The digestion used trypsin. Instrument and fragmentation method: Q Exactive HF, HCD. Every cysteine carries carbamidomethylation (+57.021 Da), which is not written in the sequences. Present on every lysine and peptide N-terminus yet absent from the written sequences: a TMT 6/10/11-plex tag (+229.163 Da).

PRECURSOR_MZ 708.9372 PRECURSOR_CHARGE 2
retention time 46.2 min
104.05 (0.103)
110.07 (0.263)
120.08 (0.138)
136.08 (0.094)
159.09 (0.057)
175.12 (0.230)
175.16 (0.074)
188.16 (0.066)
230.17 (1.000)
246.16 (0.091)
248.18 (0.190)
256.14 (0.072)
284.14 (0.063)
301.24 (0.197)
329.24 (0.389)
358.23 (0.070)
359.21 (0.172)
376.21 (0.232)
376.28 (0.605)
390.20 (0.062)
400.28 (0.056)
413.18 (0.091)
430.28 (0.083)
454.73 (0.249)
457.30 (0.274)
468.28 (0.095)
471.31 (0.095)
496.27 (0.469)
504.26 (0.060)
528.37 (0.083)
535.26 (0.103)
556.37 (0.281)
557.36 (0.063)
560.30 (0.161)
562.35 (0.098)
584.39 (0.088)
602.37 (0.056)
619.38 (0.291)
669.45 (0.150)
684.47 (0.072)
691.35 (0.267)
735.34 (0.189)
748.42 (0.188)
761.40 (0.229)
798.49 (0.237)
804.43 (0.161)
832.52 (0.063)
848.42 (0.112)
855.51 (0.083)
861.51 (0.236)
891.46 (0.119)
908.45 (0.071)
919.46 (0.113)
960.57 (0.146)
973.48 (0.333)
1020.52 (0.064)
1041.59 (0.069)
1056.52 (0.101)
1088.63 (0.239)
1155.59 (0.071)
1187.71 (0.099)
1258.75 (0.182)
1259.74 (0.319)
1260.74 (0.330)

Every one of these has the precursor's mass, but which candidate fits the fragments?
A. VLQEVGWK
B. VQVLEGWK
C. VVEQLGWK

Result: B, VQVLEGWK. Matched b and y fragment ions: 8 for A, 14 for B and 9 for C.

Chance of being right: 99%
Labelled peaks: 159.09 [W immonium], 230.17 [intact tag], 301.24 [a(1)], 329.24 [b(1)], 376.28 [y(1)], 457.30 [b(2)], 528.37 [a(3)], 556.37 [b(3)], 562.35 [y(2)], 619.38 [y(3)], 669.45 [b(4)], 748.42 [y(4)], 798.49 [b(5)], 855.51 [b(6)], 861.51 [y(5)], 960.57 [y(6)], 1041.59 [b(7)], 1088.63 [y(7)]